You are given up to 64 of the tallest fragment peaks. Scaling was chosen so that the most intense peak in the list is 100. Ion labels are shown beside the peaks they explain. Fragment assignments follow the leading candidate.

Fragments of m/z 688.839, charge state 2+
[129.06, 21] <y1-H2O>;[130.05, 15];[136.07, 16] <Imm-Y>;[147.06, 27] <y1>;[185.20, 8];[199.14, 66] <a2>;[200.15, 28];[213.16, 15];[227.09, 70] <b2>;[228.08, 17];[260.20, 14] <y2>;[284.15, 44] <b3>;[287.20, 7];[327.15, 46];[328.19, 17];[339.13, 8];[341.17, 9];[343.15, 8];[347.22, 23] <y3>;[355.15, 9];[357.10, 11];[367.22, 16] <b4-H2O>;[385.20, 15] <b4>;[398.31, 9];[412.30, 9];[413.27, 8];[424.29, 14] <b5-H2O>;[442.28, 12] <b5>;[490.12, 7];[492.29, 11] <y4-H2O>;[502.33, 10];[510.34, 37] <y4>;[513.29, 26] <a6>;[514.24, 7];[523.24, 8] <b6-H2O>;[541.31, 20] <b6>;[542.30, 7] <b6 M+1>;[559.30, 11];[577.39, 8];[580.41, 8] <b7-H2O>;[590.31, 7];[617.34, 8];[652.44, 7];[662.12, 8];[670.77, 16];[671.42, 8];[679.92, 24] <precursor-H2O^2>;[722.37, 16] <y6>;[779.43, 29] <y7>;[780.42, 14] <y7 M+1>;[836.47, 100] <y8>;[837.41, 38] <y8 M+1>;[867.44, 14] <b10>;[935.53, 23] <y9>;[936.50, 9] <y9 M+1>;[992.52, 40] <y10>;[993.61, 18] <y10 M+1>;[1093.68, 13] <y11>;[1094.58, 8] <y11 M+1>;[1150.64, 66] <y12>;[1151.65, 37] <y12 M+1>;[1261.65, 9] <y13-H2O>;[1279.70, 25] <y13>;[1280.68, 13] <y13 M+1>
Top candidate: PEGTGVGGPDYSIK
Confidence: 99%
PTMs: none; Formula: C60H93N15O22; Calculated monoisotopic mass: 1375.6620 Da; Bond coverage: 12 of 13; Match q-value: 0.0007; Taxon: Ruminiclostridium cellulolyticum; Observed mass: 1375.663 Da; Cleavage: one end was not made by the enzyme; Order not shown by the fragments: P9-D10

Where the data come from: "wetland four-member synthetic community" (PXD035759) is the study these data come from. Proteins were proteolysed with trypsin. The spectra come from LTQ Orbitrap Elite, and fragmentation was by HCD. Expect fragment mass errors of up to 0.5 m/z.